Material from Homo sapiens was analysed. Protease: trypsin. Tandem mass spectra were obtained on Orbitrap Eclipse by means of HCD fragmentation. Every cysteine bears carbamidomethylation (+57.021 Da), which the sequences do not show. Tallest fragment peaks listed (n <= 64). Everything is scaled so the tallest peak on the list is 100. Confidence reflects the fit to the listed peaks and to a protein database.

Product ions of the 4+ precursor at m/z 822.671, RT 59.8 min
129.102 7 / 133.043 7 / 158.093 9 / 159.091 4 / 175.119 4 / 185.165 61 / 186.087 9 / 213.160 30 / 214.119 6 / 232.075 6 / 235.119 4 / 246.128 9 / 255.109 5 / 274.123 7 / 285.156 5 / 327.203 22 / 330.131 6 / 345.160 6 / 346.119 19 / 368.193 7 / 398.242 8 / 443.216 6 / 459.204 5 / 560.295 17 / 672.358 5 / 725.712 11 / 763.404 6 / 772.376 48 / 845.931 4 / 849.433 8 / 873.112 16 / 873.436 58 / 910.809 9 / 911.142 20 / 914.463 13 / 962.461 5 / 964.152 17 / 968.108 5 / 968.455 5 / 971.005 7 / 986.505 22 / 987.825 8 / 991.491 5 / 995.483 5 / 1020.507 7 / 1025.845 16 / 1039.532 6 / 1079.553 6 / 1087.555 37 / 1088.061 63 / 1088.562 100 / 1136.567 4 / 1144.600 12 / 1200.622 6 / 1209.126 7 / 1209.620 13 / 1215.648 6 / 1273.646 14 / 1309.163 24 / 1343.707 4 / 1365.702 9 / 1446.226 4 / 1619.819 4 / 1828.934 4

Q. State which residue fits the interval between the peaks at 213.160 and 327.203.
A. They sit 114.043 apart, and that matches asparagine (N) (residue mass 114.043).

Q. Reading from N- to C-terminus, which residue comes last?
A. That is arginine (R).

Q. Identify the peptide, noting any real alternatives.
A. LVNACLAEELPHIHAFEQKTLTPDQWAR [99%]

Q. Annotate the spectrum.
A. y18(2+) M+1 at 1088.562; y18(2+) at 1088.061; a2 at 185.165; y6 at 772.376; y9 at 1087.555; b2 at 213.160; y22(2+) at 1309.163; y8 at 986.505; b3 at 327.203; y23(3+) M+1 at 911.142; internal NAC at 346.119; y4 at 560.295; y24(3+) at 964.152; y22(3+) at 873.112; y26(3+) at 1025.845; y21(2+) at 1273.646; y15(2+) at 914.463; y20(2+) M+1 at 1209.620; y19(2+) at 1144.600; y18(3+) at 725.712; y23(3+) at 910.809; internal CL-CO at 246.128; internal NA at 186.087; y23(2+) at 1365.702; y1-NH3 at 158.093; y21(3+) at 849.433; b4 at 398.242; y25(3+) at 987.825; y16(2+) at 971.005; y20(2+) at 1209.126; imm(C(cam)) at 133.043; internal CL at 274.123; internal VN at 214.119; y17(2+) at 1039.532; internal ACL at 345.160; y19(3+) at 763.404; internal LAEE at 443.216; y10 at 1215.648; internal AEE at 330.131; internal AC at 232.075; y18-NH3(2+) at 1079.553; internal NACL at 459.204; internal VNA at 285.156; y11(2+) at 672.358; y11 at 1343.707; imm(W) at 159.091; y13 at 1619.819; internal PH at 235.119; y1 at 175.119; y14(2+) at 845.931

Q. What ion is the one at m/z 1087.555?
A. The peak at m/z 1087.555 is assigned to y9, which represents the last 9 residues (TLTPDQWAR), charge 1+.

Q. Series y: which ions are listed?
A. y1, y4, y6, y8, y9, y10, y11, y13, y14, y15, y16, y17, y18, y19, y20, y21, y22, y23, y24, y25 and y26.

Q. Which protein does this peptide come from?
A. BolA-like protein 2 (BOLA2, Q9H3K6), residues 55 to 82.

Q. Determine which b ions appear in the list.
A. b2, b3 and b4.